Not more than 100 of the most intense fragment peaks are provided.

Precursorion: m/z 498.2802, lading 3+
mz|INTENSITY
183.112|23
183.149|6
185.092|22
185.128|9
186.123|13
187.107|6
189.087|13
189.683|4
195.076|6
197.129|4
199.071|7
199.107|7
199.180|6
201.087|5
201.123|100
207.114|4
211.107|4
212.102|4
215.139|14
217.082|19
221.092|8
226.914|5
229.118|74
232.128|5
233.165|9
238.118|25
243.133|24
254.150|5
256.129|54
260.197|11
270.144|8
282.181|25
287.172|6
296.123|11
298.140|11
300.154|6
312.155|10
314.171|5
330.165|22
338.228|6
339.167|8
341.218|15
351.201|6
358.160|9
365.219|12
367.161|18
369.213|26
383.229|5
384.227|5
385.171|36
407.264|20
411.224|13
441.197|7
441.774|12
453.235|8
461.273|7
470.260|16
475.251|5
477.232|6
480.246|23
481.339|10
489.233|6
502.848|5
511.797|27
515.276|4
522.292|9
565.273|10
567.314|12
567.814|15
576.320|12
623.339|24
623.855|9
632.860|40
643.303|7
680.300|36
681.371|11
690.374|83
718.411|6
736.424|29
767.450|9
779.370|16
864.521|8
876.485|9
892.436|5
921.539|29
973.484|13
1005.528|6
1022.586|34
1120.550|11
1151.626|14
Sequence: IDLETGKITDFIK 0.99
Modifications: none
Calculated monoisotopic mass: 1491.8185 Da
Mass error: +0.2 ppm
Intensity explained: 53%
Cleavages seen: 11 of 12
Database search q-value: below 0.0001
Species: Chaetomium thermophilum
Precursor neutral mass: 1491.819 Da
Residues the ladder does not order: I12-K13
Matched peaks:
186.123: int. GK
189.087: int. TD-CO
197.129: int. IT-H2O
199.071: int. TD-H2O
201.123: a2
211.107: b2-H2O
215.139: int. IT
217.082: int. TD
229.118: b2
243.133: int. LE
260.197: y2
287.172: int. TGK
312.155: int. ITD-H2O
330.165: int. ITD
358.160: int. DLE
407.264: y3
453.235: b4-H2O
461.273: y8²⁺
477.232: int. ITDF
511.797: y9²⁺
522.292: y4
567.314: y10-H2O²⁺
567.814: y10-H2O²⁺ isotope
576.320: y10²⁺
623.339: y5
623.855: y11-H2O²⁺
632.860: y11²⁺
681.371: y12-H2O²⁺
690.374: y12²⁺
718.411: y6-H2O
736.424: y6
864.521: y7
921.539: y8
1022.586: y9
1151.626: y10

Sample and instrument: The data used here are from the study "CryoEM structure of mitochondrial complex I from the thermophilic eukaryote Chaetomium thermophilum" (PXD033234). Species sampled: Thermochaetoides thermophila. Recorded for this sample: material: purified mitochondrial complex I. Proteins were digested with trypsin. Fragmentation by HCD; spectra measured on Orbitrap Fusion Lumos.